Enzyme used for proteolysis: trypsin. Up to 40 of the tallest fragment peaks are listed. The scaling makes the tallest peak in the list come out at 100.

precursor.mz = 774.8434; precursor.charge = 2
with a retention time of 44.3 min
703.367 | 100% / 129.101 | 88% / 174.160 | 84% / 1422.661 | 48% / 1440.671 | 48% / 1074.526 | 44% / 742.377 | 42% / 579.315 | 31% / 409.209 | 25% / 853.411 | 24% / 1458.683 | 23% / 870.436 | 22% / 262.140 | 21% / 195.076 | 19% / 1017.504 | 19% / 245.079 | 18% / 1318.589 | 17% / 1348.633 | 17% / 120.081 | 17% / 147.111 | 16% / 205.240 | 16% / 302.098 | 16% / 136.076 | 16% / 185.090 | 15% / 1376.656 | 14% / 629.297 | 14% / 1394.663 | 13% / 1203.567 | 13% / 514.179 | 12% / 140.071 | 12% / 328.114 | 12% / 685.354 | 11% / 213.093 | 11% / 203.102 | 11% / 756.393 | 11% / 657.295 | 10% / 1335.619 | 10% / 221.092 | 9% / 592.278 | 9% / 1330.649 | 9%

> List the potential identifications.
  ETDEGFQYGLFDK, 99%

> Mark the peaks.
mz,ion
147.111,y1+
262.140,y2+
409.209,y3+
579.315,y5+
742.377,y6+
870.436,y7+
1017.504,y8+
1074.526,y9+
1203.567,y10+
1318.589,y11+
129.101,y1-H2O+
853.411,y7-NH3+
328.114,b3-H2O+
514.179,b5-H2O+
203.102,a2+
302.098,int(DEG)
120.081,imm(F)
136.076,imm(Y)